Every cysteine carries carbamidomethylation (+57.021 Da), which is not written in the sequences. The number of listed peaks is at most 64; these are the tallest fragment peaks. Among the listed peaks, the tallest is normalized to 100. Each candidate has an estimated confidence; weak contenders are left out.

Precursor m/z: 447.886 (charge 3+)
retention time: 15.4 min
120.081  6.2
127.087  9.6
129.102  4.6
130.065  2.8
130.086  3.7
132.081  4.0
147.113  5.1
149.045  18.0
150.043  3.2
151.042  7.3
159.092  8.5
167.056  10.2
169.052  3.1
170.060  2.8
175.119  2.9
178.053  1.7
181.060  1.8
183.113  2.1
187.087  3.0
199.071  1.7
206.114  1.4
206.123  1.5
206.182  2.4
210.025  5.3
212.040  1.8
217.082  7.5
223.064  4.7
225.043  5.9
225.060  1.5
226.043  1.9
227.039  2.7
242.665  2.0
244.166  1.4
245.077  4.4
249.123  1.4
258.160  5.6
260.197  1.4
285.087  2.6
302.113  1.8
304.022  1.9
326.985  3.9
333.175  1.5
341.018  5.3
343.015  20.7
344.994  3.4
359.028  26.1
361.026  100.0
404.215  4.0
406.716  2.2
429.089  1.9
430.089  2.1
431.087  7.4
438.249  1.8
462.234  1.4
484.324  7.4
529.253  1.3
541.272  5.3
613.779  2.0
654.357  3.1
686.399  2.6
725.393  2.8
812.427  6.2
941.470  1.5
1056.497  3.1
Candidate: VWDESALHAGEK
Assignment confidence: 90%
Modifications: none; Calculated monoisotopic mass: 1340.6361 Da; Bonds covered: 9 of 11; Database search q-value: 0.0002; Taxon: Homo sapiens; Observed mass: 1340.636 Da
What each peak is:
120.081  6.2 ?
127.087  9.6 ?
129.102  4.6 y1-H2O
130.065  2.8 ?
130.086  3.7 y1-NH3
132.081  4.0 ?
147.113  5.1 y1
149.045  18.0 ?
150.043  3.2 ?
151.042  7.3 ?
159.092  8.5 imm W
167.056  10.2 ?
169.052  3.1 ?
170.060  2.8 ?
175.119  2.9 ?
178.053  1.7 ?
181.060  1.8 ?
183.113  2.1 ?
187.087  3.0 ?
199.071  1.7 ?
206.114  1.4 ?
206.123  1.5 ?
206.182  2.4 ?
210.025  5.3 ?
212.040  1.8 ?
217.082  7.5 ?
223.064  4.7 ?
225.043  5.9 ?
225.060  1.5 ?
226.043  1.9 ?
227.039  2.7 ?
242.665  2.0 ?
244.166  1.4 ?
245.077  4.4 ?
249.123  1.4 ?
258.160  5.6 a2
260.197  1.4 ?
285.087  2.6 ?
302.113  1.8 ?
304.022  1.9 ?
326.985  3.9 ?
333.175  1.5 y3
341.018  5.3 ?
343.015  20.7 ?
344.994  3.4 ?
359.028  26.1 ?
361.026  100.0 ?
404.215  4.0 y4
406.716  2.2 y8 2+
429.089  1.9 ?
430.089  2.1 ?
431.087  7.4 ?
438.249  1.8 ?
462.234  1.4 y9-H2O 2+
484.324  7.4 ?
529.253  1.3 ?
541.272  5.3 y5
613.779  2.0 ?
654.357  3.1 y6
686.399  2.6 ?
725.393  2.8 y7
812.427  6.2 y8
941.470  1.5 y9
1056.497  3.1 y10

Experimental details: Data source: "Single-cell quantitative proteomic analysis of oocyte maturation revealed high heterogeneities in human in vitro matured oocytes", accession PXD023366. The sample was prepared from Homo sapiens. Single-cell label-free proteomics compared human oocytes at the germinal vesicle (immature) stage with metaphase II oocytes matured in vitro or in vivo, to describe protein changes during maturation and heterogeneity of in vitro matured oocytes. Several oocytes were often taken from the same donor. Conditions of this sample: material: oocyte (single cell); time: metaphase II; treatment: in vitro maturation. Proteins were proteolysed with trypsin. Fragmentation by HCD; spectra measured on Q Exactive HF.